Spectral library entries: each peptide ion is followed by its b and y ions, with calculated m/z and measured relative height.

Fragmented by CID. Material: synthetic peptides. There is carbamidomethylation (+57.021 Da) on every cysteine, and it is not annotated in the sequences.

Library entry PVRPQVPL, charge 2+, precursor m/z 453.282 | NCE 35
197.128:2 "b2"
229.155:73 "y2"
328.223:3 "y3"
339.208:5 "b6++"
353.230:7 "b3"
387.735:21 "b7++"
553.334:6 "y5"
578.341:4 "b5"
677.409:100 "b6"
709.436:5 "y6"
774.462:2 "b7"

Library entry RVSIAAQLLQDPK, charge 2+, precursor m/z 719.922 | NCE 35
244.166:22 "y2"
359.193:1 "y3"
487.251:1 "y4"
527.330:2 "b5"
598.367:3 "b6"
600.335:2 "y5"
646.870:1 "b12++"
713.419:1 "y6"
726.426:2 "b7"
839.510:4 "b8"
952.594:5 "b9"
1080.652:7 "b10"
1195.679:100 "b11"

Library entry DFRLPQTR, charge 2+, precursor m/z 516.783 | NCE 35
419.204:1 "b3"
459.269:100 "y7++"
501.278:4 "y4"
614.362:3 "y5"